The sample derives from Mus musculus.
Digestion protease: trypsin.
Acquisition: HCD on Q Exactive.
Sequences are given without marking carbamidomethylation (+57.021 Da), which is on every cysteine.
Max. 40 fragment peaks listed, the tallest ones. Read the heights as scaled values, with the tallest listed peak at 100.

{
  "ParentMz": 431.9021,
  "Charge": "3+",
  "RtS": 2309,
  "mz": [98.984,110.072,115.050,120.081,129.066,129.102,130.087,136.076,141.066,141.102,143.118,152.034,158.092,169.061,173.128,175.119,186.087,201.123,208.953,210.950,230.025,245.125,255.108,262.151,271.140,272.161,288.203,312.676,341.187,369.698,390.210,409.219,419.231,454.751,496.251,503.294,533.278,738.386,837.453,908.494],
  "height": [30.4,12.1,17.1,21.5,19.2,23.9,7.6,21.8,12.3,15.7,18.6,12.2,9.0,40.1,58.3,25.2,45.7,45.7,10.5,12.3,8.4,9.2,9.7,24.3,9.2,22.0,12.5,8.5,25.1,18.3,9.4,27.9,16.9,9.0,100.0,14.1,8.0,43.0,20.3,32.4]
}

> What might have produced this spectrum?
GQSLAVK[GG]SFSR (prob. 99%)

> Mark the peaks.
ion	m/z
y1	175.119
y2	262.151
y3	409.219
y4	496.251
y5	738.386
y5²⁺	369.698
y6	837.453
y6²⁺	419.231
y7	908.494
y7²⁺	454.751
b2	186.087
b2-NH3	169.061
b3-H2O	255.108
a2	158.092
a3	245.125
int. SL-CO	173.128
int. SL	201.123
int. SLA	272.161
immonium F	120.081

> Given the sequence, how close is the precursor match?
The calculated m/z comes out at 431.9018, for an error of +0.6 ppm.

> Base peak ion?
The signal at m/z 496.251 is annotated y4: the last 4 residues (SFSR), charge 1+.

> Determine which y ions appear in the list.
y1, y2, y3, y4, y5, y6 and y7.

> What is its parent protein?
Protein BANP (Banp, Q8VBU8), residues 333 to 343.